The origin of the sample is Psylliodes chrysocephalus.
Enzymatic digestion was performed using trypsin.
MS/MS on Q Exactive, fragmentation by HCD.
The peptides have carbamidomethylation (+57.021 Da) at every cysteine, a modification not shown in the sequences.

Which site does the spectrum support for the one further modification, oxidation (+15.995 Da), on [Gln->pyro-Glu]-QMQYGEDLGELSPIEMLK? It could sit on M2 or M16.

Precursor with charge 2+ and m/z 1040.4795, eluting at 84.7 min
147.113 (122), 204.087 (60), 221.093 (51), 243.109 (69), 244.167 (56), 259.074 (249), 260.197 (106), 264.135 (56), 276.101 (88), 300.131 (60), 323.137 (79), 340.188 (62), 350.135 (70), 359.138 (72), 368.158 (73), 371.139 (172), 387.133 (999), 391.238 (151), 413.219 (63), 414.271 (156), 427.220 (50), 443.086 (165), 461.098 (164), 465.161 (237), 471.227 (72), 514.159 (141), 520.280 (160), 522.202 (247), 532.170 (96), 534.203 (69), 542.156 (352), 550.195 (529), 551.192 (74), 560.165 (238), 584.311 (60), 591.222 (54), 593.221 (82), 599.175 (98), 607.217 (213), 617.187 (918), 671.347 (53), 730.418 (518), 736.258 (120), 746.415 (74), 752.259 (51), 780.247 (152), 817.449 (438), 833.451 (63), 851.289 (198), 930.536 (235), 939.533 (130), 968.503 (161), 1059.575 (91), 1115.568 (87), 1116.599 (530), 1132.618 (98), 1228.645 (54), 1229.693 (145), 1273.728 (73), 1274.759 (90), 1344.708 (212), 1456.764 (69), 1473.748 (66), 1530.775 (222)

Take b3 at 387.133, b4 at 550.195 and y10 at 1116.599: this evidence fits M2 and not M16. The modification is placed on M2, which gives [Gln->pyro-Glu]-QM[Oxidation]QYGEDLGELSPIEMLK.

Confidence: 0.90
Annotation: y1 at 147.113; y2 at 260.197; y3 at 391.238; y4 at 520.280; y6 at 730.418; y7 at 817.449; y8 at 930.536; y9 at 1059.575; y10 at 1116.599; y11 at 1229.693; y12 at 1344.708; y13 at 1473.748; y14 at 1530.775; b2 at 259.074; b3 at 387.133; b4 at 550.195; b5 at 607.217; b6 at 736.258; b7 at 851.289; b3-CH4SO at 323.137; a3 at 359.138; a4 at 522.202; int(YG) at 221.093; int(M[Oxidation]Q) at 276.101; int(PIE) at 340.188; int(YGE) at 350.135; int(ELSP) at 427.220; int(YGED) at 465.161; int(PIEM) at 471.227; int(PIEML) at 584.311